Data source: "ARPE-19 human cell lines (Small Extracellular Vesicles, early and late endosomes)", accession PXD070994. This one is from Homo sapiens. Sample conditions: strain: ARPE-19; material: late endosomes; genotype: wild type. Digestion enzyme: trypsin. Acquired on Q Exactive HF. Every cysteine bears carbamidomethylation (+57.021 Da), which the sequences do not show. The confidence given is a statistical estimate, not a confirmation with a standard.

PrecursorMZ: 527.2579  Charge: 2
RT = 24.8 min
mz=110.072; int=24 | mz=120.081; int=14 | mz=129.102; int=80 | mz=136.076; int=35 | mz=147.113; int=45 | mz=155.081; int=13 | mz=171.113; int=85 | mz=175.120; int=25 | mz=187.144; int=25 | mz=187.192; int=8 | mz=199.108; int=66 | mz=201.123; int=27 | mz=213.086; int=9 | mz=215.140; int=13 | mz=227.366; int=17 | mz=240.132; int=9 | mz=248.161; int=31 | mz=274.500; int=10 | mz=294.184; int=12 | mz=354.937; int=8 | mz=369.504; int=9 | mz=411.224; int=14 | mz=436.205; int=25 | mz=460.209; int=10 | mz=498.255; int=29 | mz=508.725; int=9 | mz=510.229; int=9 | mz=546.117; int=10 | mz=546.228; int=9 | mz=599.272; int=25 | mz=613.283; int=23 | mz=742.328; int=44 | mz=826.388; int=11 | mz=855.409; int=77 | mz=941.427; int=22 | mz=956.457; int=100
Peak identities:
- 956.457: y8
- 171.113: a2
- 129.102: y1-H2O
- 855.409: y7
- 199.108: b2
- 147.113: y1
- 742.328: y6
- 136.076: Imm-Y
- 248.161: y2
- 498.255: y4
- 187.144: int(TI-CO)
- 613.283: y5
- 411.224: y3
- 215.140: int(TI)
- 294.184: b3-H2O
Top hit: PTIEDSYTK
Reliability: very strong
Molecular formula: C46H72N10O18
Theoretical neutral mass: 1052.5026 Da
Error: -1.3 ppm
Matched intensity: 69%
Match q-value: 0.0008
Observed mass: 1052.501 Da